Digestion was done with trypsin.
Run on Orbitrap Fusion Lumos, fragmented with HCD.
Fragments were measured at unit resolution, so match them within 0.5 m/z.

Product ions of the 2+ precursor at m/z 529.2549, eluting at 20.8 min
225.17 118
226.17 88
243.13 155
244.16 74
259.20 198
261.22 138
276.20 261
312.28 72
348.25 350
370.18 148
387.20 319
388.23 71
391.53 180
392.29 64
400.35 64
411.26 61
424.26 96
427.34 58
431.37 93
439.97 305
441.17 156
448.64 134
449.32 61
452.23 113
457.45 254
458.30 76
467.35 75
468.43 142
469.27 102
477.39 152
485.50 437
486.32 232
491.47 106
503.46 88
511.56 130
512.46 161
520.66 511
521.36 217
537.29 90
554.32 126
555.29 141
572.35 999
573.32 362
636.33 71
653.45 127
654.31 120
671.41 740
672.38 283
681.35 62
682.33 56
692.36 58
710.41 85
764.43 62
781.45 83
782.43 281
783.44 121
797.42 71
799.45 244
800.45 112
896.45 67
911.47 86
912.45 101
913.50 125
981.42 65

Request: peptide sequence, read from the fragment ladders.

With a charge of 2+, the precursor at m/z 529.2549 amounts to 1056.495 Da as a neutral molecule.

Start at 19.018 (water plus a proton) and follow the y series from the C-terminus:
y2 261.22: +242.20 = tentatively E + L/I, or K/Q + N, order unknown
y3 348.25: +87.03 = S
y5 572.35: +224.10 = tentatively H + S, order unknown
y6 671.41: +99.06 = V
y7 799.45: +128.04 = K/Q
y8 913.50: +114.05 = N
Final y -> MH+: 144.00 = tentatively G + S, order unknown

b ions read from the N-terminal end; the starting point is a proton (1.007):
b ion 259.20: +258.19 = possibly E + E
b ion 387.20: +128.00 = K/Q
b ion 710.41: +323.21 = tentatively C(+57.02) + Y, or H + W, order unknown
b ion 797.42: +87.01 = S
b ion 911.47: +114.05 = N
MH+ - H2O - last b ion: 128.02 = K/Q

Result: (144.00 Da)N(K/Q)V(224.10 Da)SN(K/Q), incomplete where a mass is shown.

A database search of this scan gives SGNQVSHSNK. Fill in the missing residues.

- SG: calculated 144.053, observed 144.00
- SH: calculated 224.091, observed 224.10
The whole peptide comes to 1056.495 Da, against 1056.495 measured.

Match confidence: very high
Assigned peaks: 243.13 is y2-18 | 259.20 is b3 | 261.22 is y2 | 348.25 is y3 | 370.18 is b4-17 | 387.20 is b4 | 388.23 is b4 isotope | 400.35 is y7(2+) | 457.45 is y8(2+) | 467.35 is y4-18 | 485.50 is y4 or y9(2+) | 520.66 is prec-18(2+) | 554.32 is y5-18 | 555.29 is b6-18 or y5-17 | 572.35 is y5 | 671.41 is y6 | 672.38 is y6 isotope | 692.36 is b7-18 | 710.41 is b7 | 781.45 is y7-18 | 782.43 is y7-17 | 783.44 is y7-17 isotope | 797.42 is b8 | 799.45 is y7 | 800.45 is y7 isotope | 896.45 is y8-17 | 911.47 is b9 | 913.50 is y8